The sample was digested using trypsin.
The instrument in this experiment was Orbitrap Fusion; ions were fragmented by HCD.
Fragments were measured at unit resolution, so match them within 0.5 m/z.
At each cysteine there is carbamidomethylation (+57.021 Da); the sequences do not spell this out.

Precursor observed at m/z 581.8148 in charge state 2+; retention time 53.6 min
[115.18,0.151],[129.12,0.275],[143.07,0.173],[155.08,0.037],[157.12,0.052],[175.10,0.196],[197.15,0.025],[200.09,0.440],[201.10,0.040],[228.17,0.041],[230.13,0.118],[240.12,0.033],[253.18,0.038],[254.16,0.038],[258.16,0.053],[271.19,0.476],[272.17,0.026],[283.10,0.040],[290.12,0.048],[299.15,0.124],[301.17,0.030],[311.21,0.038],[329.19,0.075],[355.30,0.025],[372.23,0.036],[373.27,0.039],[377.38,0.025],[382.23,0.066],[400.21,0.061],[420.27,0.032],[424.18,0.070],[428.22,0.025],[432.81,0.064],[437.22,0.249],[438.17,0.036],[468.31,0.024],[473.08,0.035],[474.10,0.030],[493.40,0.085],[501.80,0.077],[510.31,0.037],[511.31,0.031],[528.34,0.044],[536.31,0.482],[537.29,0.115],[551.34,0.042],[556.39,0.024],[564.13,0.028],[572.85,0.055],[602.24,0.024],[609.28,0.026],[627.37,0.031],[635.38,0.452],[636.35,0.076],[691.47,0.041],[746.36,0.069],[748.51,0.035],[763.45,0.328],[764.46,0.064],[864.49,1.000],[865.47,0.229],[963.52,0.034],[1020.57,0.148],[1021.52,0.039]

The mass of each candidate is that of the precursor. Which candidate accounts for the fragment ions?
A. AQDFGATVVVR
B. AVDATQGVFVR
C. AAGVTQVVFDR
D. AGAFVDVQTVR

C

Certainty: 99%
Labelled peaks: y1+ (175.10); y2+ (290.12); y3+ (437.22); y4+ (536.31); y5+ (635.38); y6+ (763.45); y7+ (864.49); y7++ (432.81); y8+ (963.52); y9+ (1020.57); b2+ (143.07); b3+ (200.09); b4+ (299.15); b5+ (400.21); b6+ (528.34); b7+ (627.37); y1-H2O+ (157.12); y3-NH3+ (420.27); y6-NH3+ (746.36); b6-H2O+ (510.31); b7-H2O+ (609.28); a2+ (115.18); a4+ (271.19); a5+ (372.23); precursor-H2O++ (572.85); y3+ isotope (438.17); y4+ isotope (537.29); y5+ isotope (636.35); y6+ isotope (764.46); y7+ isotope (865.47); y9+ isotope (1021.52)